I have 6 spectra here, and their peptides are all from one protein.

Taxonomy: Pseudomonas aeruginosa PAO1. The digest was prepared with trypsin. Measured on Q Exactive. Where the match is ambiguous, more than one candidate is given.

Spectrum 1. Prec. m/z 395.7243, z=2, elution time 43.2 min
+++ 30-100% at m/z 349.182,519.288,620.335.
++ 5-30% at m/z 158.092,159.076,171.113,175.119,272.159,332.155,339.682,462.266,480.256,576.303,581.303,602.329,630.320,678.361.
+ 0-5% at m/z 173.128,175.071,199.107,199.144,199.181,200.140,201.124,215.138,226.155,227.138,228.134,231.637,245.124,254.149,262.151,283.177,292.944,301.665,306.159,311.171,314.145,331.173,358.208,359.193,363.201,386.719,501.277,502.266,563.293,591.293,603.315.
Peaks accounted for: 158.092 (y1-NH3), 159.076 (internal-TG), 171.113 (b2), 173.128 (internal-LS-CO), 175.071 (internal-SS), 175.119 (y1), 201.124 (internal-LS), 215.138 (internal-IT), 231.637 (y4++), 245.124 (y2-NH3), 254.149 (b3-H2O), 262.151 (y2), 272.159 (b3), 301.665 (y6-H2O++), 311.171 (b4-H2O), 331.173 (y3-H2O), 332.155 (y3-NH3), 349.182 (y3), 358.208 (y7-H2O++), 359.193 (internal-TGLS), 386.719 (prec-H2O++), 462.266 (y4), 501.277 (y5-H2O), 502.266 (y5-NH3), 519.288 (y5), 602.329 (y6-H2O), 603.315 (y6-NH3), 620.335 (y6)
Best match: GITGLSSR
Confidence: very high, 99%

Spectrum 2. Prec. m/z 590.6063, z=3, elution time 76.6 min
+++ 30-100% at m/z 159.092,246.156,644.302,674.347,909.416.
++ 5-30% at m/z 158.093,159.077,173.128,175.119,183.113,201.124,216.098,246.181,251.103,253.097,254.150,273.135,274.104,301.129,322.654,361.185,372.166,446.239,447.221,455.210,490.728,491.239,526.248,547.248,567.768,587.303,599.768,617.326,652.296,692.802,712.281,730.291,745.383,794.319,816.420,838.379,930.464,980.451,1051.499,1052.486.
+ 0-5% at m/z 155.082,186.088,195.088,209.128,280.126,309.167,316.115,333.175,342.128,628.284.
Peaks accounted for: 155.082 (internal-PG), 158.093 (y1-NH3), 159.077 (internal-SA), 159.092 (immonium W), 173.128 (a2), 175.119 (y1), 183.113 (b2-H2O), 186.088 (internal-AN), 195.088 (internal-GH), 201.124 (b2), 246.156 (y2), 254.150 (b3-H2O), 273.135 (internal-NW-CO), 301.129 (internal-NW), 316.115 (internal-EDA), 322.654 (y6++), 361.185 (y3), 372.166 (internal-ANW), 455.210 (y9++), 490.728 (y10++), 526.248 (y11++), 547.248 (y5), 567.768 (y12-CH4SO++), 599.768 (y12++), 644.302 (y6), 692.802 (y13++), 838.379 (y8), 909.416 (y9), 980.451 (y10), 1051.499 (y11)
Best match: LSANWM(+15.99)AAAGHPGEDAR
Confidence: very high, 99%

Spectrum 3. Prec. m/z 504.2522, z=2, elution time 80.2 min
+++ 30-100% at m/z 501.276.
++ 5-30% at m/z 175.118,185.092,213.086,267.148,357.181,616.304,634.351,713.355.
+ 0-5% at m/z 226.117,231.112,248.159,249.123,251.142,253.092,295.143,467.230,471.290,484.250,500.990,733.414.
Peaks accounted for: 175.118 (y1), 185.092 (internal-PD-CO), 213.086 (internal-PD), 226.117 (internal-PQ), 251.142 (y4++), 267.148 (a2), 295.143 (b2), 357.181 (y6++), 484.250 (y4-NH3), 501.276 (y4), 616.304 (y5), 713.355 (y6)
Best match: FFPDPQTR
Confidence: very high, 99%

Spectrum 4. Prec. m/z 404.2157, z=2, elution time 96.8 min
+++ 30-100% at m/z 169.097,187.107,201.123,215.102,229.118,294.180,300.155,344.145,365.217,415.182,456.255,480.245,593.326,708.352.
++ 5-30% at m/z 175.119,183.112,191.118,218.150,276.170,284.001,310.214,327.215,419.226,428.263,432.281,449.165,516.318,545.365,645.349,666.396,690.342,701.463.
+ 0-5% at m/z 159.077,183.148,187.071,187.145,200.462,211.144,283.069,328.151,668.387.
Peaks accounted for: 159.077 (internal-DA-CO), 187.071 (internal-DA), 187.107 (a2), 201.123 (internal-DL-CO), 215.102 (b2), 229.118 (internal-DL), 276.170 (y2-H2O), 294.180 (y2), 300.155 (internal-LDA), 344.145 (internal-DLD), 365.217 (y3), 415.182 (internal-DLDA), 480.245 (y4), 593.326 (y5), 690.342 (y6-H2O), 708.352 (y6)
Best match: VDLDAFK
Confidence: very high, 99%
Probably mixed in: RVAEPLITLAK [z=3] - 218.150 (y2), 327.215 (b3), 432.281 (y4), 456.255 (b4), 545.365 (y5)

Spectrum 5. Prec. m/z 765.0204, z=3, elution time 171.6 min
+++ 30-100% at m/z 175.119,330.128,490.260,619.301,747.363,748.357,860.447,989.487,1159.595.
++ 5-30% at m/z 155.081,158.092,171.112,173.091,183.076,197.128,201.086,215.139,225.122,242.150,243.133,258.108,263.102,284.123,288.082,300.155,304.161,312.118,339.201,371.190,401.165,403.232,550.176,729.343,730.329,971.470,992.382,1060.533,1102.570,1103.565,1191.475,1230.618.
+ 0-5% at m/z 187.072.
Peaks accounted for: 158.092 (y1-NH3), 171.112 (internal-LG), 173.091 (a2), 175.119 (y1), 183.076 (b2-H2O), 187.072 (internal-DA), 201.086 (b2), 215.139 (internal-EL-CO), 225.122 (internal-EL-H2O), 242.150 (internal-LQ), 243.133 (internal-EL), 258.108 (internal-QE), 263.102 (internal-DF), 288.082 (internal-GDD), 300.155 (internal-ELG), 304.161 (y2), 312.118 (b3-H2O), 330.128 (b3), 371.190 (internal-ELQ), 401.165 (internal-LGDD), 403.232 (y3), 490.260 (y4), 619.301 (y5), 729.343 (y6-H2O), 730.329 (y6-NH3), 747.363 (y6), 860.447 (y7), 971.470 (y8-H2O), 989.487 (y8), 992.382 (b9), 1102.570 (y9), 1103.565 (y9 isotope), 1159.595 (y10), 1191.475 (b12), 1230.618 (y11)
Best match: EAELGDDFDAAGLELQESVER
Confidence: very high, 99%

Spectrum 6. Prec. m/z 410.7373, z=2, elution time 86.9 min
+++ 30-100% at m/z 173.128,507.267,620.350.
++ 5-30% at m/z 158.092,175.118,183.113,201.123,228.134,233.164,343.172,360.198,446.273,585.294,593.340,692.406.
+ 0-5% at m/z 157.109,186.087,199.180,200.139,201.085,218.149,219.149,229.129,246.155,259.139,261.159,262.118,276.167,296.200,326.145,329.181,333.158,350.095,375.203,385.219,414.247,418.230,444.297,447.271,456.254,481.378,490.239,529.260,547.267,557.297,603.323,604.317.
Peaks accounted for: 157.109 (y1-H2O), 158.092 (y1-NH3), 173.128 (a2), 175.118 (y1), 183.113 (b2-H2O), 186.087 (internal-NA), 201.123 (b2), 229.129 (y2-NH3), 233.164 (internal-LF-CO), 246.155 (y2), 261.159 (internal-LF), 262.118 (internal-FN), 296.200 (b3-H2O), 343.172 (y3-NH3), 360.198 (y3), 490.239 (y4-NH3), 507.267 (y4), 603.323 (y5-NH3), 620.350 (y5)
Best match: SILFNAR
Confidence: very high, 98%
Probably mixed in: GAVFGLTR [z=2] - 228.134 (b3), 276.167 (y2), 375.203 (b4), 446.273 (y4), 593.340 (y5), 692.406 (y6)

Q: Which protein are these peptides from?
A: Phosphoribosylformylglycinamidine synthase (purL, Q9HXN2).

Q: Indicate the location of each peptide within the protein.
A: FFPDPQTR (269-276), EAELGDDFDAAGLELQESVER (617-637), LSANWMAAAGHPGEDAR (734-750), VDLDAFK (1083-1089), SILFNAR (1112-1118), GITGLSSR (1246-1253).

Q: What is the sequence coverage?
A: 68 of the 1298 residues, or 5%.